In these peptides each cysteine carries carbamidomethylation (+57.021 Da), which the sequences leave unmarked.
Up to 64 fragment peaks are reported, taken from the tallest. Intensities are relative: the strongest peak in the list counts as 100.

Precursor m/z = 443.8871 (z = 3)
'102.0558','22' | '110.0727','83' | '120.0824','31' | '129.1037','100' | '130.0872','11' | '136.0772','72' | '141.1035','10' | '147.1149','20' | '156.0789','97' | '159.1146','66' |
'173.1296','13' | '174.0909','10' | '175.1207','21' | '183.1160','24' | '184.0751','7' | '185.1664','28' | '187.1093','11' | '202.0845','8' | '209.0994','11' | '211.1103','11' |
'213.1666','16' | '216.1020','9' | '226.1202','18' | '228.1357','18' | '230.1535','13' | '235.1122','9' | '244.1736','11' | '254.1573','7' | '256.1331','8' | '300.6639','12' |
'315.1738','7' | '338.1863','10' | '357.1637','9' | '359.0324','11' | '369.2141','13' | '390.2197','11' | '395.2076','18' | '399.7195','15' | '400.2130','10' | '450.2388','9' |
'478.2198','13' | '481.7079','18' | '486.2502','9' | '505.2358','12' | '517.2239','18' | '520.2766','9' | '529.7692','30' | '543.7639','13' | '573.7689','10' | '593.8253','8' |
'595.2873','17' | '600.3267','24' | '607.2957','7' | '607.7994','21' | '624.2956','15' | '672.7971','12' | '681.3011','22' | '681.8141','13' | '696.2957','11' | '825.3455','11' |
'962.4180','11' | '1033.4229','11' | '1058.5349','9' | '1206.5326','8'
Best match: DKDFSHPQMPK
Posterior probability: 90%
Lower-ranked matches: n/a
Elemental formula: C58H88N16O18S | Calculated mass: 1328.6183 Da | Mass error: +15.9 ppm | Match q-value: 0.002 | Protein match: T-complex protein 1 subunit epsilon (CCT5, P48643) | Observed mass: 1328.639 Da | Order not shown by the fragments: D1-K2, F4-H6, P7-Q8
Explained peaks: [(129.10, "y1-H2O"), (110.07, "imm H"), (120.08, "imm F"), (600.33, "y5"), (147.11, "y1"), (226.12, "b2-H2O"), (543.76, "y9 2+"), (478.22, "b8 2+"), (300.66, "y5 2+"), (244.17, "y2"), (130.09, "y1-NH3"), (357.16, "int(PQM)"), (486.25, "y8 2+")]

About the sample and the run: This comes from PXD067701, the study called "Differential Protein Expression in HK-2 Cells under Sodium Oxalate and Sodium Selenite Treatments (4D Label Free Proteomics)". Biological source: Homo sapiens. Conditions of this sample: strain: HK-2; material: cells; treatment: sodium oxalate. Proteins were subjected to digestion with trypsin. Peptides were fragmented with HCD and the spectra were recorded on Q Exactive.